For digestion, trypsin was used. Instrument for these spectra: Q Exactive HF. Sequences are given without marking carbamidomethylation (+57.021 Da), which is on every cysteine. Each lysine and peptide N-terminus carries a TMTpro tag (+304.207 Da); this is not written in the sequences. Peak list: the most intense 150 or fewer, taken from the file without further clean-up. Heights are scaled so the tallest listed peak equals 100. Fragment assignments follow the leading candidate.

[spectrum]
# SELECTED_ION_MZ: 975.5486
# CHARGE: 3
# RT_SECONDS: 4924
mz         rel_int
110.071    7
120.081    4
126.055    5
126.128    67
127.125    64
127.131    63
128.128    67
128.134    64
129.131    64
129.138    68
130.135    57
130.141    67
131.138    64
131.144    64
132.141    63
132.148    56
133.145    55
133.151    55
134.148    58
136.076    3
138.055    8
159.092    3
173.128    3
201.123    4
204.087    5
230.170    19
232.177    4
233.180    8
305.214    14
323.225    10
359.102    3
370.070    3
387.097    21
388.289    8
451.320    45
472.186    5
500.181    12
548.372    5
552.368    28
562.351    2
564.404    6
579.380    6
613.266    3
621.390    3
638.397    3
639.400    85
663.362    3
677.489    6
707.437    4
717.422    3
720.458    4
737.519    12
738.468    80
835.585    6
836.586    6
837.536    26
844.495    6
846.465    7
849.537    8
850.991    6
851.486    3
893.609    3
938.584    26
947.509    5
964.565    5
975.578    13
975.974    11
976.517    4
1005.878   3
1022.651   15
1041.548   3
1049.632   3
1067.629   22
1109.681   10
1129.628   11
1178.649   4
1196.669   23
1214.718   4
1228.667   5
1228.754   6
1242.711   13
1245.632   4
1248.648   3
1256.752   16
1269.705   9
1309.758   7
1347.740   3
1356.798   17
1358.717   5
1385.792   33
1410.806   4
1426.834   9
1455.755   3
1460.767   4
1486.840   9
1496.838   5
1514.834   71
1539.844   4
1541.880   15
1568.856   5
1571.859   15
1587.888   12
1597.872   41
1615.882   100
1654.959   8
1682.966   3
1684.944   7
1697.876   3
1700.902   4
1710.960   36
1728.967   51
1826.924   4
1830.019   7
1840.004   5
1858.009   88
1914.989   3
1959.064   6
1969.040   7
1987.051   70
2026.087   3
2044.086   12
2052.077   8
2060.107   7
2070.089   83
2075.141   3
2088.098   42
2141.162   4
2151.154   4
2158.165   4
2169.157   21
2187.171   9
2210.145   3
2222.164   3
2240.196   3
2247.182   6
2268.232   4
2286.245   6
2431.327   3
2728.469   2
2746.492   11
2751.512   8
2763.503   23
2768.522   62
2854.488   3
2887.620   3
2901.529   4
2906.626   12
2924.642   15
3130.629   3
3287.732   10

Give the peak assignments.
b(9) (1615.882) | b(11) (1858.009) | y(3) (639.400) | b(13)-H2O (2070.089) | y(4) (738.468) | b(8) (1514.834) | b(12) (1987.051) | reporter ion (129.138) | reporter ion (126.128) | reporter ion (128.128) | reporter ion (130.141) | reporter ion (131.138) | reporter ion (128.134) | reporter ion (127.125) | reporter ion (129.131) | reporter ion (131.144) | reporter ion (127.131) | reporter ion (132.141) | reporter ion (134.148) | reporter ion (130.135) | reporter ion (132.148) | reporter ion (133.145) | reporter ion (133.151) | b(10) (1728.967) | y(1) (451.320) | b(13) (2088.098) | b(9)-H2O (1597.872) | b(10)-H2O (1710.960) | b(7) (1385.792) | y(2) (552.368) | y(6) (938.584) | y(5) (837.536) | y(8) (1196.669) | y(7) (1067.629) | b(14)-H2O (2169.157) | b(6) (1256.752) | precursor (2924.642) | b(4) (1022.651) | whole tag (305.214) | b(1) (737.519) | a(9) (1587.888) | b(5) (1109.681) | a(8) (1486.840) | b(14) (2187.171) | b(12)-H2O (1969.040) | y(9) (1309.758) | a(13) (2060.107) | a(11) (1830.019) | a(6) (1228.754) | b(15) (2286.245) | a(12) (1959.064) | b(17)-H2O^2 (1228.667) | b(11)-H2O (1840.004) | b(8)-H2O (1496.838) | y(11) (1539.844) | y(10) (1410.806) | immonium F (120.081) | TV internal (201.123) | y(4)-H2O (720.458) | b(15)-H2O (2268.232) | y(8)-H2O (1178.649) | b(3) (893.609) | y(3)-H2O (621.390) | TV-CO internal (173.128)

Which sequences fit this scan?
1. KVGESFEETLEETVVSTK (99%)

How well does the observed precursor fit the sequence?
Expected m/z 975.5477; deviation +1.0 ppm.

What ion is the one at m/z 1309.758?
The peak at m/z 1309.758 is assigned to y(9), which represents the last 9 residues (LEETVVSTK), charge 1+.